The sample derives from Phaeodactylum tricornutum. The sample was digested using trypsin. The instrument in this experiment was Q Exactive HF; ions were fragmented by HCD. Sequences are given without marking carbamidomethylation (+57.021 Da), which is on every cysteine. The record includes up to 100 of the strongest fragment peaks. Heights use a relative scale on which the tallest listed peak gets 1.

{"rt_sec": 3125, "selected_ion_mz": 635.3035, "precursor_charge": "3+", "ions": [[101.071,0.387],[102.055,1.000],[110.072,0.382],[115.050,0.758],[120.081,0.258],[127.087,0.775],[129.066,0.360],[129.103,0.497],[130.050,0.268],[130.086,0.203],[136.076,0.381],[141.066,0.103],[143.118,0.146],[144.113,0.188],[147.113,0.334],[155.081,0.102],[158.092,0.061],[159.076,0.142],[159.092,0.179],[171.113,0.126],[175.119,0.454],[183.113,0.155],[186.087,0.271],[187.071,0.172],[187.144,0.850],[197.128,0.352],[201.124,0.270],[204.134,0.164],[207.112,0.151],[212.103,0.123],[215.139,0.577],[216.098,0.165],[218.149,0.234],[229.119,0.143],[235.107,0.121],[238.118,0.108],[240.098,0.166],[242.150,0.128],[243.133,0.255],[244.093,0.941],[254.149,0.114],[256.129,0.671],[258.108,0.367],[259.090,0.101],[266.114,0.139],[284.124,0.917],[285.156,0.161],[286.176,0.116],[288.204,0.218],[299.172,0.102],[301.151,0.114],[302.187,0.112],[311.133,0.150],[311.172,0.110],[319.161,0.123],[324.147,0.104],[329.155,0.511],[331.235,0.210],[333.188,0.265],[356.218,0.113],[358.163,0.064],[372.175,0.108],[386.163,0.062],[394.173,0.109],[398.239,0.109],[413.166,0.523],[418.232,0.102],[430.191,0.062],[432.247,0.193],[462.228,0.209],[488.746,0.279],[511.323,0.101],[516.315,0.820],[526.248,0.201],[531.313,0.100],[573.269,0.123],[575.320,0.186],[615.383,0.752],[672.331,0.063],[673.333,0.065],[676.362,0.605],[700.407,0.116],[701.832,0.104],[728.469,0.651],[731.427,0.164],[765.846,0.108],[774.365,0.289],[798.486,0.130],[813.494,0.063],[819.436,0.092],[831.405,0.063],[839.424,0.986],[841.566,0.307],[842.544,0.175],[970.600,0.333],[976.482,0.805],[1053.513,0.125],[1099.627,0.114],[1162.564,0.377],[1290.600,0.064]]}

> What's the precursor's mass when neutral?
It is 1902.889 Da, since (m/z − 1.00728) × 3 gives that value.

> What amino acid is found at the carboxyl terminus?
It is arginine (R).

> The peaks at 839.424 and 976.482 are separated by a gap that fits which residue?
The spacing of 137.058 matches histidine (H), whose residue mass is 137.059.

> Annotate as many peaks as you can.
y1 at 175.119, y3 at 333.188, y4 at 462.228, y5 at 575.320, y6 at 676.362, y7 at 839.424, y8 at 976.482, y8++ at 488.746, y9 at 1162.564, y13++ at 774.365, b2 at 115.050, b3 at 244.093, y1-NH3 at 158.092, y9-NH3++ at 573.269, y13-NH3++ at 765.846, a3 at 216.098, internal GAE-H2O at 240.098, internal IGA at 242.150, internal GAE at 258.108, Q immonium at 101.071, E immonium at 102.055, H immonium at 110.072, Y immonium at 136.076, W immonium at 159.092

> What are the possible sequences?
GGEIGAEQWHYTIESAR
How sure: near certain, 99%
Runners-up: n/a

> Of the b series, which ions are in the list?
b2 and b3.

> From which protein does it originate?
Uncharacterized protein (PHATRDRAFT_44393, B7FTY3), residues 358 to 374.